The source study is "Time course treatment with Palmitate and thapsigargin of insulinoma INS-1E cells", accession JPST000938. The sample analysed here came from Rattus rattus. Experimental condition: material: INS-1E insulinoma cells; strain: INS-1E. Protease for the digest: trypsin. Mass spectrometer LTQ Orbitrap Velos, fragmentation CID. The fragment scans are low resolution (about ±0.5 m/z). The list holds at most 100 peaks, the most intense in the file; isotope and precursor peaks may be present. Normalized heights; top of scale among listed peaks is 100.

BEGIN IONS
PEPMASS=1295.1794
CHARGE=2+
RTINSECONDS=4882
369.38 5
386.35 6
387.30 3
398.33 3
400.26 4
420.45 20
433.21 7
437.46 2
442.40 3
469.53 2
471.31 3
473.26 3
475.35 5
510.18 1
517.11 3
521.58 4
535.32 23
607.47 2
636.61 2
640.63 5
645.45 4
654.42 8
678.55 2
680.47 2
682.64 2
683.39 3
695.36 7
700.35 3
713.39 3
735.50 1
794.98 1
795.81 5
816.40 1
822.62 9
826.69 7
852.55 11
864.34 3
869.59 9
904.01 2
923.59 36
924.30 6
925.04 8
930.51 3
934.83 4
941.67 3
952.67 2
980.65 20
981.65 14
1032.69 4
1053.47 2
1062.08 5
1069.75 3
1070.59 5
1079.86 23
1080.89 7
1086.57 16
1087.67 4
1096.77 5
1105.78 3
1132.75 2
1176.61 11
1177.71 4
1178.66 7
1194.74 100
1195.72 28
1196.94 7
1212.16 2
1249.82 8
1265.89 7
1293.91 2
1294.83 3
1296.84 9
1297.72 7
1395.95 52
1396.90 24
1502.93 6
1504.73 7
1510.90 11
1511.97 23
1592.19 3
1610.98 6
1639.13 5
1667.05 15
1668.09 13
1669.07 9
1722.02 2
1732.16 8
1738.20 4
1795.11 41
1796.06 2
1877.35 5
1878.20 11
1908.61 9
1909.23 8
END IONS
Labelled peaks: 369.38 y3-NH3, 386.35 y3, 420.45 b1, 535.32 b2, 654.42 a3, 713.39 y6, 826.69 y7, 852.55 b5, 869.59 y15++, 923.59 y8, 952.67 a6, 980.65 b6, 981.65 b6 isotope, 1069.75 y9-NH3, 1079.86 b7, 1080.89 b7 isotope, 1086.57 y9, 1087.67 y9 isotope, 1176.61 b8-H2O, 1194.74 b8, 1195.72 b8 isotope, 1265.89 a9, 1395.95 y12, 1396.90 y12 isotope, 1510.90 y13, 1667.05 b12, 1668.09 b12 isotope, 1738.20 y15, 1795.11 y16, 1796.06 y16 isotope
Rank 1: (itraq8)-DDFLGQVDVPLYPLPTENPR - near certain
PTMs: an iTRAQ 8-plex tag on the N-terminus
Elemental formula: C111[13C]7H181N28[15N]O36
Calculated mass: 2588.3429 Da
Mass error: +0.5 ppm
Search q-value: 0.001
Precursor neutral mass: 2588.344 Da